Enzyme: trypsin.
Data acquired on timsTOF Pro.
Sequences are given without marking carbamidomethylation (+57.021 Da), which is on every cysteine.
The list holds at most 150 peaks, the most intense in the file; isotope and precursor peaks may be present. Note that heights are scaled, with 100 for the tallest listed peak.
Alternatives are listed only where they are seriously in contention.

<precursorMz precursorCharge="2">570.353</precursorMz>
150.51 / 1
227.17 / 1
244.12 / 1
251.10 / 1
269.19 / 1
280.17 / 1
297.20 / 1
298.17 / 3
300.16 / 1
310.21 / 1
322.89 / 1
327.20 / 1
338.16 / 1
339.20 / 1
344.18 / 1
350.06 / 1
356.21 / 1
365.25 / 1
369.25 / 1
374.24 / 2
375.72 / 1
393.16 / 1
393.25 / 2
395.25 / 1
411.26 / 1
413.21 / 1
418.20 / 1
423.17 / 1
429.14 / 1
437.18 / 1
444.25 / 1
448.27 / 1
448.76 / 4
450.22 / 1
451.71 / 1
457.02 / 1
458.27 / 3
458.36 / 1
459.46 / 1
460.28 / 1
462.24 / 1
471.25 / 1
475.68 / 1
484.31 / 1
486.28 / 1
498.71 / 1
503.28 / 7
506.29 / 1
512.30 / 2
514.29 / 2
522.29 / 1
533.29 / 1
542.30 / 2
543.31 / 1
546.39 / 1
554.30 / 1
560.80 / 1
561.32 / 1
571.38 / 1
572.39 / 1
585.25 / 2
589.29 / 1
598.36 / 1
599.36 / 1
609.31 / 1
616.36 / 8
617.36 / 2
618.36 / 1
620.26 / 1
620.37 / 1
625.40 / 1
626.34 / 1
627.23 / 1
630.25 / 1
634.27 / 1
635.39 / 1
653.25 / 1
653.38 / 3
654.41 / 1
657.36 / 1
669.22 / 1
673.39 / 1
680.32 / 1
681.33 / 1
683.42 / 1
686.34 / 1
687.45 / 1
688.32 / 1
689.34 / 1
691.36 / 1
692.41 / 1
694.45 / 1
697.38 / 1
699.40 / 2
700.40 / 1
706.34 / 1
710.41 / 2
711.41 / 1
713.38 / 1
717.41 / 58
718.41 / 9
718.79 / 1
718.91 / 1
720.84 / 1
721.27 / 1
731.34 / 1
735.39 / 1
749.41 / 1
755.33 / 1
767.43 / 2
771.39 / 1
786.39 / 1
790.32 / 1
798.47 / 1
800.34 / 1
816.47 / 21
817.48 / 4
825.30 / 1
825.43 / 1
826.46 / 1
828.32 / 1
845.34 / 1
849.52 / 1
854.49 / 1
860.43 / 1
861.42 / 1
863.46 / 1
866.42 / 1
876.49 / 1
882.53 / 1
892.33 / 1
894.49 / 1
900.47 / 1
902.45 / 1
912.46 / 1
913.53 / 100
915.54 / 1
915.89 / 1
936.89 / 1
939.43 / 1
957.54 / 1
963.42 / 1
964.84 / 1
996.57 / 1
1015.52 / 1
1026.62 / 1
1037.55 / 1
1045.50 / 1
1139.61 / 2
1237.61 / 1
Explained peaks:
374.24: y4
503.28: y5 +E
616.36: y6 +L
717.41: y7 +T
816.47: y8 +V
913.53: y9 +P
227.17: b2 +LI
244.12: y3-NH3
598.36: y6-H2O
699.40: y7-H2O
798.47: y8-H2O
448.27: y9-H2O²⁺
280.17: int(PVT-H2O)
298.17: int(PVT)
310.21: int(IPV)
411.26: int(IPVT)
653.38: int(PVTLEL)
599.36: y6-H2O M+1
617.36: y6 M+1
618.36: y6 M+2
700.40: y7-H2O M+1
718.41: y7 M+1
817.48: y8 M+1
Candidate peptides:
1. LIPVTLELGGK 50%
2. IIPVTLELGGK 50%
The I/L forms fit the peaks equally well.